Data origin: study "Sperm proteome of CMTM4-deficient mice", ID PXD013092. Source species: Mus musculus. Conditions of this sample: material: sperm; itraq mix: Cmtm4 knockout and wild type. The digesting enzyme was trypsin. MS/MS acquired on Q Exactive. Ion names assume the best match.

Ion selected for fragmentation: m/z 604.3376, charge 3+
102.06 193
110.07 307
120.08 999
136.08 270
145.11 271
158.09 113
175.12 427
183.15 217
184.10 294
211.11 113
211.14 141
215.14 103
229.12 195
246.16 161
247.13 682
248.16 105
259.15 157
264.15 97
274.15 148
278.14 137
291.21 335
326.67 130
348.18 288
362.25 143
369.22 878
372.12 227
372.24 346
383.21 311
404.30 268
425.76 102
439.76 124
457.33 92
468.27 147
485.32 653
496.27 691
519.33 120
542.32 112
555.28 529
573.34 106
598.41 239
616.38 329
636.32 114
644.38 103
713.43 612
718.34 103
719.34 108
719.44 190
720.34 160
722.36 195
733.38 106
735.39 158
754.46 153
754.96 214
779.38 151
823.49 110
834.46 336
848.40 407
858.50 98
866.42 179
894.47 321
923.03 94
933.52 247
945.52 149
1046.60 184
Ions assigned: 110.07 (H immonium), 145.11 (cleaved tag), 158.09 (y1-NH3), 175.12 (y1), 278.14 (b3++), 326.67 (b4++), 383.21 (b5++), 439.76 (b6++), 555.28 (b3), 636.32 (y5), 735.39 (y6), 834.46 (y7), 933.52 (y8), 1046.60 (y9)
First choice: (+144.10)-C(+57.02)LHPLLVVVSC(+57.02)LTR
Chance of being right: 90%
Chemical formula: C77[13C]3H139N22[15N]O20S2; Theoretical neutral mass: 1810.0079 Da; Precursor error: -9.3 ppm; Intensity explained: 21%